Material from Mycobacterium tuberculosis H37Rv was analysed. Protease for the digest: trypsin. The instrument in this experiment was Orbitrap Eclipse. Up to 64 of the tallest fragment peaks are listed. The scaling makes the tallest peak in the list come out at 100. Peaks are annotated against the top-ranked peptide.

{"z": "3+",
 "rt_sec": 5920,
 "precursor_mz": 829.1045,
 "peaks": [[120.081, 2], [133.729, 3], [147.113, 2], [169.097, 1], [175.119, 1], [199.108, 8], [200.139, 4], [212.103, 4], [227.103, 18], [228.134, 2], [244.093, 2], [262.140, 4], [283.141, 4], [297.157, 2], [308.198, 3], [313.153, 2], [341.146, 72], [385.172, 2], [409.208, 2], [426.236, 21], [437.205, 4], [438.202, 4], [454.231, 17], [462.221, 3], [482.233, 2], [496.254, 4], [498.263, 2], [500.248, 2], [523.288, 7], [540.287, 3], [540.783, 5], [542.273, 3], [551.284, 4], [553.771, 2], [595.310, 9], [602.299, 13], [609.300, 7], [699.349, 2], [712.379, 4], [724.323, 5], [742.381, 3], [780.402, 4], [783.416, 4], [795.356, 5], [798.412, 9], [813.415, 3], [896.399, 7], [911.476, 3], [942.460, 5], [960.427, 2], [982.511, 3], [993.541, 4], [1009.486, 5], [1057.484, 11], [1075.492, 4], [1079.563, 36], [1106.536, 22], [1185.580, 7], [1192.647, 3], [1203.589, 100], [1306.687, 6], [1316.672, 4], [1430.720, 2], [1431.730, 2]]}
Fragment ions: 175.119 = y1+ +R; 542.273 = y4+ +GYF; 712.379 = y6+ +GL; 783.416 = y7+ +A; 911.476 = y8+ +Q; 982.511 = y9+ +A; 1079.563 = y10+ +P; 540.287 = y10++; 1192.647 = y11+ +L; 1306.687 = y12+ +N; 993.541 = y20++; 500.248 = b6+; 699.349 = b9+ +AAG; 798.412 = b10+ +V; 212.103 = b3-H2O+; 283.141 = b4-H2O+; 482.233 = b6-H2O+; 780.402 = b10-H2O+; 120.081 = immonium F
Peptide: TAGAAQAAGVPNAVNLPAQAGLGYFR (0.99)
Modified residues: none
Formula: C110H173N33O33
Calculated monoisotopic mass: 2484.2874 Da
Mass error: +1.7 ppm
Explained intensity: 19%
Cleavages seen: 12 of 25
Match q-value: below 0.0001
Source protein: ESX-5 secretion system protein EccC5 (eccC5, P9WNA5)
Precursor neutral mass: 2484.292 Da
Order not fixed by the main ion series: T1-Q6, A7-G9, P11-V14, G21-L22, G23-F25